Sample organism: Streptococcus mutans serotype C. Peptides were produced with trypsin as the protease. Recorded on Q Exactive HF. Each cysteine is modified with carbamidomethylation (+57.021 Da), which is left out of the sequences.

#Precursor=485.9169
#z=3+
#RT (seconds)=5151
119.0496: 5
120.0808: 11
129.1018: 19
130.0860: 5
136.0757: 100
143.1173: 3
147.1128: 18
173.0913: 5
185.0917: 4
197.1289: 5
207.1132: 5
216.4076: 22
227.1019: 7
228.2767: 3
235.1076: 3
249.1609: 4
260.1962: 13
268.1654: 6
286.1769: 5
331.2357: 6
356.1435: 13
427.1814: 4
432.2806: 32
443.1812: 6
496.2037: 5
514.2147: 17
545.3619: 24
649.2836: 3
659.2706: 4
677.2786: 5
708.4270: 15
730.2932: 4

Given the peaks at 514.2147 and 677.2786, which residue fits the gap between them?
Between the peaks lies a gap of 163.0639, matching tyrosine (Y), for which the residue mass is 163.0633.

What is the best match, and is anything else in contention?
SPEEAYAYLTALK (99%)

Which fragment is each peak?
129.1018 y1-H2O, 130.0860 y1-NH3, 136.0757 Imm-Y, 147.1128 y1, 173.0913 internal-TA, 185.0917 b2, 207.1132 internal-AY-CO, 227.1019 internal-PE, 235.1076 internal-AY, 260.1962 y2, 268.1654 internal-LTA-H2O, 286.1769 internal-LTA, 331.2357 y3, 356.1435 internal-PEE, 427.1814 internal-PEEA, 432.2806 y4, 443.1812 b4, 496.2037 b5-H2O, 514.2147 b5, 545.3619 y5, 649.2836 a6, 659.2706 b6-H2O, 677.2786 b6, 708.4270 y6

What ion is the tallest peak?
The peak at m/z 136.0757 is the ion Imm-Y, which here means the immonium ion of tyrosine.

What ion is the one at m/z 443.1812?
That peak, m/z 443.1812, is b4: the first 4 residues (SPEE), charge 1+.

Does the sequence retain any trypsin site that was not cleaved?
Count: 0.

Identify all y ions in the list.
y1, y2, y3, y4, y5 and y6.